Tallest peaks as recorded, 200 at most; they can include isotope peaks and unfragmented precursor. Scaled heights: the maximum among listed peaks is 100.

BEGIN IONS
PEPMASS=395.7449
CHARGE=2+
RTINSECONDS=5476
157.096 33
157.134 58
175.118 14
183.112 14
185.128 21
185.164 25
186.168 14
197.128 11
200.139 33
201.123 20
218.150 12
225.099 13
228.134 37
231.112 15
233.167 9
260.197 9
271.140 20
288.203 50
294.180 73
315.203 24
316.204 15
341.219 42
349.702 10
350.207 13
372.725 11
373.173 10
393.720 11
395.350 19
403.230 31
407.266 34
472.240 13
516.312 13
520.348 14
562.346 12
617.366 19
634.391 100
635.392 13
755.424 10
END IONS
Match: GVNLLFK [probable, 95%]
Modified residues: none
Precursor error: +0.5 ppm
Backbone bonds with an ion: 4 of 6
Neutral mass: 789.475 Da
Stretches of unproven order: G1-V2, F6-K7
Fragment ions: 294.180 y2, 407.266 y3, 520.348 y4, 634.391 y5, 157.096 b2, 271.140 b3, 617.366 y5-NH3, 341.219 NLL internal, 635.392 y5 13C

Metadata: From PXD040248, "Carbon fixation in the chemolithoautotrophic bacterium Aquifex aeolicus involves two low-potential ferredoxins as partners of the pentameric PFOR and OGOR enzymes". The sample comes from Aquifex aeolicus. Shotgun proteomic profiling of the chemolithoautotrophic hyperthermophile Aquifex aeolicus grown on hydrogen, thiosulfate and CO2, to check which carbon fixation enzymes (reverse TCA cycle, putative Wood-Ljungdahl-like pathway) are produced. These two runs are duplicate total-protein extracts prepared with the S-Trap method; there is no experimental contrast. The sample: strain: VF5; material: cells; medium: SME mineral medium with thiosulfate under H2/CO2; time: late exponential phase; extract: total protein extract (5% SDS), S-Trap digestion. Enzymatic digestion was performed using trypsin. The mass spectrometer used was Q Exactive, with HCD as the fragmentation method.